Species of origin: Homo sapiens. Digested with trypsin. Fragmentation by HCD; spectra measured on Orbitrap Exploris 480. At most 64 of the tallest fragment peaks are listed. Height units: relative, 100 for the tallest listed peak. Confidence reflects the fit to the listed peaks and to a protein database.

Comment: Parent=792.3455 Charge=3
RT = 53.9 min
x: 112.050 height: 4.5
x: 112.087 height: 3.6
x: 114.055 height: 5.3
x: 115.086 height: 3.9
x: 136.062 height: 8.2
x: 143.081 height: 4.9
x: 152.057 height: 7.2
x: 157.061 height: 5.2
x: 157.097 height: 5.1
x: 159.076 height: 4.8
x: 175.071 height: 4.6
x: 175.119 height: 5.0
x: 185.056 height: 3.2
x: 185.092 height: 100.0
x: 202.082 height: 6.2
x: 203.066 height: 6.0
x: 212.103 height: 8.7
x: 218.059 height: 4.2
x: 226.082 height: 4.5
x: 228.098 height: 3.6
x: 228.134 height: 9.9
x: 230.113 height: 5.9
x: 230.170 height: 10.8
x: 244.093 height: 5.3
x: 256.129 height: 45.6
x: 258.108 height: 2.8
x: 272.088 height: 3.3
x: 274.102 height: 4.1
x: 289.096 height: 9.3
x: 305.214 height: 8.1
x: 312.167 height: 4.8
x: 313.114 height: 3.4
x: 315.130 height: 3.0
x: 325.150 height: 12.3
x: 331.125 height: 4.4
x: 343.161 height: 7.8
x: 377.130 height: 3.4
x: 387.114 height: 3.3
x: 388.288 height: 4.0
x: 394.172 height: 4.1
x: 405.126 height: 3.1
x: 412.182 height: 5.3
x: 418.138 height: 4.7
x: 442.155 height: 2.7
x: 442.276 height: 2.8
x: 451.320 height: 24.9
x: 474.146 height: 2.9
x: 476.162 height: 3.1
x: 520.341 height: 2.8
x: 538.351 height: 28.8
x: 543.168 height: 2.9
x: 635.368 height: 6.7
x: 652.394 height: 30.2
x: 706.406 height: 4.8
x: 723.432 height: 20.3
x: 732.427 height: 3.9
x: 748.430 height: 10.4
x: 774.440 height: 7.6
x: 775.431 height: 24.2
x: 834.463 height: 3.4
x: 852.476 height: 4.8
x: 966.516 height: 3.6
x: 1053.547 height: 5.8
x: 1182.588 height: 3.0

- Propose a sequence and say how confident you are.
  (ac)-AAASSSDSDAC(cam)GAESNEANSK(tmtpro) - 99%

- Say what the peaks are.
  451.32 -> y1 | 538.35 -> y2 | 652.39 -> y3 | 723.43 -> y4 | 852.48 -> y5 | 966.52 -> y6 | 1053.55 -> y7 | 1182.59 -> y8 | 114.06 -> b1 | 185.09 -> b2 | 256.13 -> b3 | 343.16 -> b4 | 520.34 -> y2-H2O | 635.37 -> y3-NH3 | 706.41 -> y4-NH3 | 834.46 -> y5-H2O | 325.15 -> b4-H2O | 412.18 -> b5-H2O | 157.10 -> a2 | 228.13 -> a3 | 115.09 -> internal-AA-CO | 143.08 -> internal-AA | 157.06 -> internal-SS-H2O | 159.08 -> internal-AS | 175.07 -> internal-SS | 185.06 -> internal-SD-H2O | 202.08 -> internal-SN | 203.07 -> internal-SD | 212.10 -> internal-AAS-H2O | 218.06 -> internal-C(cam)G | 226.08 -> internal-NE-H2O | 230.11 -> internal-AAS | 244.09 -> internal-NE | 258.11 -> internal-GAE | 274.10 -> internal-SDA | 289.10 -> internal-AC(cam)G | 313.11 -> internal-ESN-H2O | 315.13 -> internal-NEA | 331.13 -> internal-ESN | 377.13 -> internal-SSSD | 405.13 -> internal-SDSD | 418.14 -> internal-C(cam)GAE | 305.21 -> whole tag

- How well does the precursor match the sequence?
  From the calculated m/z, 792.3457, an error of -0.2 ppm follows.